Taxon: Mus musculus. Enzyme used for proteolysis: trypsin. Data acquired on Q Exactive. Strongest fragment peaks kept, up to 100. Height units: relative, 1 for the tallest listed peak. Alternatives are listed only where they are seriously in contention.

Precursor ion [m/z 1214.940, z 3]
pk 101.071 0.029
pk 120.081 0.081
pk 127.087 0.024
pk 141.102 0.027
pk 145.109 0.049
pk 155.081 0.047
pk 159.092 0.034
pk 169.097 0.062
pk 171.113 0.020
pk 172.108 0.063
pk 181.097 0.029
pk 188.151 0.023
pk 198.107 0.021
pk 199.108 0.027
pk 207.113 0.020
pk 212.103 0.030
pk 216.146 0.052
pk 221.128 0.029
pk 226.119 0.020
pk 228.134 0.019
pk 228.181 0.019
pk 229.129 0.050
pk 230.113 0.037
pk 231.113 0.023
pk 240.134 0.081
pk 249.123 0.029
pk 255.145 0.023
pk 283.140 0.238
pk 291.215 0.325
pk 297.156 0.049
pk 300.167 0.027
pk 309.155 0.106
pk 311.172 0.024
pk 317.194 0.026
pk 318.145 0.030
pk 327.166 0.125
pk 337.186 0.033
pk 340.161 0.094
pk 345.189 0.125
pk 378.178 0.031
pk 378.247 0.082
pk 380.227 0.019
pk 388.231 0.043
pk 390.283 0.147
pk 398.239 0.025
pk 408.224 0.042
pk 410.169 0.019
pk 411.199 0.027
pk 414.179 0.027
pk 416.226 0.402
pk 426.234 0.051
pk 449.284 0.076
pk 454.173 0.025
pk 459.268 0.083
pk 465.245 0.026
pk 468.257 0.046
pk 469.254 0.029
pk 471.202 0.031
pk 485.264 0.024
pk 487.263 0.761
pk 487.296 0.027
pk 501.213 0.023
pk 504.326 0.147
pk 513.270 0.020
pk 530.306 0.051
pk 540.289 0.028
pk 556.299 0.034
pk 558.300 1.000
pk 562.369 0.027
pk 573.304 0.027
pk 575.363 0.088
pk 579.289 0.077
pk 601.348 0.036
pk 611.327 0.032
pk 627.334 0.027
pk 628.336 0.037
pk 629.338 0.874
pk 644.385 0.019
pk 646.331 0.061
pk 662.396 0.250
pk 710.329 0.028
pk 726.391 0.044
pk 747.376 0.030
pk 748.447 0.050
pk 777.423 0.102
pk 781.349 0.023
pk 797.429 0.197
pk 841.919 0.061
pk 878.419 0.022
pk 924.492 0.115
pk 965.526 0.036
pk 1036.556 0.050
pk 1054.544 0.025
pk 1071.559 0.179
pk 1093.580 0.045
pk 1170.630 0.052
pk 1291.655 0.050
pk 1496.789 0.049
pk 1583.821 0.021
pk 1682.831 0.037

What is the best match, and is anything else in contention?
#1 (itraq4)-AEAAAAPAPAAGPGQMSFTFASPTQVFFDSANVK(itraq4) (0.99)

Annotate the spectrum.
101.071,Q immonium
120.081,F immonium
127.087,int GP-28
141.102,int AP-28
145.109,whole tag
155.081,int GP
169.097,int AP
171.113,int PT-28
181.097,int PT-18
188.151,a1
199.108,int PT
212.103,int GPG
216.146,b1
221.128,int FT-28
226.119,int AGP
228.134,int QV
230.113,int TQ
231.113,int FT-18
240.134,int AAP
249.123,int FT
283.140,int PGQ
291.215,y1
297.156,int PAAG
309.155,int PTQ-18
311.172,int AAAP
317.194,a2
327.166,int PTQ
337.186,int APAP
340.161,int GPGQ
345.189,b2
388.231,a3
390.283,y2
408.224,int PAPAA
410.169,int FFD
414.179,int PGQM
416.226,b3
426.234,int PTQV
459.268,a4
465.245,int PAPAAG
469.254,b4-18
487.263,b4
487.296,y3-17
501.213,int PGQMS
504.326,y3
530.306,a5
540.289,b5-18
558.300,b5
573.304,int PTQVF
575.363,y4
611.327,b6-18
629.338,b6
644.385,y5-18
662.396,y5
726.391,b7
777.423,y6
797.429,b8
924.492,y7
965.526,b10
1036.556,b11
1071.559,y8
1093.580,b12
1170.630,y9
1496.789,y12
1583.821,y13

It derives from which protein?
ATP synthase F(1) complex subunit delta, mitochondrial (Atp5f1d, Q9D3D9), residues 23 to 56.

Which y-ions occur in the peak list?
y1, y2, y3, y4, y5, y6, y7, y8, y9, y12 and y13.

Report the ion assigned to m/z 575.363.
m/z 575.363 represents y4, namely the last 4 residues (ANVK), charge 1+.